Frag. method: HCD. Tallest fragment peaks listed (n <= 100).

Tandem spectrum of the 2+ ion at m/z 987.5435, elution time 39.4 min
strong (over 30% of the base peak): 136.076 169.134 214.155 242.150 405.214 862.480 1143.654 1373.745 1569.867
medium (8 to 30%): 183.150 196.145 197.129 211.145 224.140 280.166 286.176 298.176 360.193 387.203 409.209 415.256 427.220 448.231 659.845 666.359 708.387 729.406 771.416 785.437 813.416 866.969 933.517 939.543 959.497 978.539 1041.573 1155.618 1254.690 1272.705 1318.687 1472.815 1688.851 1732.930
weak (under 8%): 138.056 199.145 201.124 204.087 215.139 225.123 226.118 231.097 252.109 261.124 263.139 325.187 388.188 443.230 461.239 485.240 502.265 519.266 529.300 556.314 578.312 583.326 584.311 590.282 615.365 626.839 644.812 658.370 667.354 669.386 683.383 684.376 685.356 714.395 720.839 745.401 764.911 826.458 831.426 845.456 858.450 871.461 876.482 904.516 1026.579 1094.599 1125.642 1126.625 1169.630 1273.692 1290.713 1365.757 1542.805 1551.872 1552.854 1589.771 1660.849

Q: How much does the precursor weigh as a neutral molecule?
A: 1973.072 Da, which is the difference m/z − 1.00728 multiplied by 2.

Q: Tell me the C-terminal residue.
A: V, valine.

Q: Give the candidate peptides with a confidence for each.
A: QIYPVTQ[+0.9840]PLAPVHNPISV, 99%

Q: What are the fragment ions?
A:
| m/z | ion |
|---|---|
| 136.076 | immonium Y |
| 169.134 | int PV-CO |
| 183.150 | int PL-CO |
| 197.129 | int PV |
| 201.124 | int VT |
| 211.145 | int PL |
| 214.155 | a2 |
| 224.140 | b2-H2O |
| 225.123 | b2-NH3 |
| 231.097 | int TQ[+0.9840] |
| 242.150 | b2 |
| 252.109 | int HN |
| 261.124 | int YP |
| 280.166 | int PVT-H2O |
| 298.176 | int PVT |
| 325.187 | int NPI |
| 360.193 | int YPV |
| 387.203 | b3-H2O |
| 388.188 | b3-NH3 |
| 405.214 | b3 |
| 415.256 | y4 |
| 427.220 | int PVTQ[+0.9840] |
| 448.231 | int PVHN |
| 461.239 | int YPVT |
| 485.240 | b4-NH3 |
| 502.265 | b4 |
| 529.300 | y5 |
| 583.326 | b5-H2O |
| 584.311 | b5-NH3 |
| 615.365 | int PLAPVH |
| 658.370 | int PVHNPI |
| 666.359 | y6 |
| 684.376 | b6-H2O |
| 685.356 | b6-NH3 |
| 714.395 | b13-H2O++ |
| 771.416 | b14-H2O++ |
| 785.437 | y15++ |
| 813.416 | b7-H2O |
| 831.426 | b7 |
| 845.456 | y8-NH3 |
| 858.450 | y16-NH3++ |
| 862.480 | y8 |
| 866.969 | y16++ |
| 876.482 | b16-H2O++ |
| 933.517 | y9 |
| 978.539 | parent-H2O++ |
| 1041.573 | b9 |
| 1094.599 | b10-H2O |
| 1125.642 | y11-H2O |
| 1126.625 | y11-NH3 |
| 1143.654 | y11 |
| 1254.690 | y12-H2O |
| 1272.705 | y12 |
| 1290.713 | b12-H2O |
| 1373.745 | y13 |
| 1472.815 | y14 |
| 1542.805 | b14-NH3 |
| 1569.867 | y15 |
| 1732.930 | y16 |

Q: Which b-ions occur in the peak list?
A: b2, b3, b4, b7 and b9.

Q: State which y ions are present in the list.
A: y4, y5, y6, y8, y9, y11, y12, y13, y14, y15 and y16.

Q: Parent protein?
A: Beta-casein (CSN2, P05814), residues 209 to 226.